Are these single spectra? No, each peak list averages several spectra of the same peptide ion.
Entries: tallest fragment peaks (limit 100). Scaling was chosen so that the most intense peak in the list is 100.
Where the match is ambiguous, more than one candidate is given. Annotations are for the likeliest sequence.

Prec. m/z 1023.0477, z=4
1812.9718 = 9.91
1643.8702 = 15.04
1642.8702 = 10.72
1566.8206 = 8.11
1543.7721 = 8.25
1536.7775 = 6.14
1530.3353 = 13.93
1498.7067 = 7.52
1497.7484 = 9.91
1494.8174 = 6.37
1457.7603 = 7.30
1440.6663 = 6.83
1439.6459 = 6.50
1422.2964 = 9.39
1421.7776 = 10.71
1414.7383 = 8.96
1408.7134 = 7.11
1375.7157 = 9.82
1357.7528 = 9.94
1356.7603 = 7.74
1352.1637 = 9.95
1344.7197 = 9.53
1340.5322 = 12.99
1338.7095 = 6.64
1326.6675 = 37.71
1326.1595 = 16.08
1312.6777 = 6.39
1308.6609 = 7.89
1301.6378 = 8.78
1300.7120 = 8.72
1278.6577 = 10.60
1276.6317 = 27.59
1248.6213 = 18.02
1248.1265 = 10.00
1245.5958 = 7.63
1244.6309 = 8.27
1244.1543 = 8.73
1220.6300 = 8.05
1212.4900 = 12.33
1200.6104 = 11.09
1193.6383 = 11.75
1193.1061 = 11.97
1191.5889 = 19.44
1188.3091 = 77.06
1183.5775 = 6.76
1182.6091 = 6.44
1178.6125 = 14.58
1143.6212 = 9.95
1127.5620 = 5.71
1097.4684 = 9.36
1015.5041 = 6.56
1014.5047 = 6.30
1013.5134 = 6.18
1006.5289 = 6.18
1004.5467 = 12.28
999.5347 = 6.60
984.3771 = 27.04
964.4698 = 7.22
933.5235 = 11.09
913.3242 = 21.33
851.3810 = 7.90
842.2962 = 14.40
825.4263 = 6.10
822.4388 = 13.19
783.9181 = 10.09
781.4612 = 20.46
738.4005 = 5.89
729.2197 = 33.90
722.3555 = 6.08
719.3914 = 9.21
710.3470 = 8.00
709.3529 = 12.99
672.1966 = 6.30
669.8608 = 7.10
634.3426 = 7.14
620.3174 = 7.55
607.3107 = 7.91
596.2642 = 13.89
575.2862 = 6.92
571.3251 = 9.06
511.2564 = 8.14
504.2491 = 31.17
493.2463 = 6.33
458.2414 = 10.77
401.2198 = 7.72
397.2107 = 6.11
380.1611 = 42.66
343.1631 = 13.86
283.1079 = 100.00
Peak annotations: 1248.6213 -> y11, 1278.6577 -> y38+++, 634.3426 -> b14++, 1338.7095 -> b15, 669.8608 -> b15++, 1566.8206 -> b17, 783.9181 -> b17++, 1143.6212 -> b24++, 1356.7603 -> b28++, 1494.8174 -> b30++, 1530.3353 -> b31++, 458.2414 -> y8-H2O++, 1013.5134 -> y9-NH3, 1178.6125 -> b13-H2O, 1014.5047 -> y9-NH3 isotope, 1015.5041 -> y9-NH3 2nd isotope
Best match: RVAVIGGGNSGVEAAIDLAGIVEHVTLLEFAPEMKADQVL [0.90]
Modifications: none
Calculated mass: 4088.1616 Da
Bonds covered: 9 of 39
From protein: Alkyl hydroperoxide reductase subunit F (ahpF, P35340)
Order taken from the database: R1-V2, A3-A14, I16-D17, L18-H24, V25-L28, P32-L40

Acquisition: The sample comes from Escherichia coli. Fragmentation: HCD.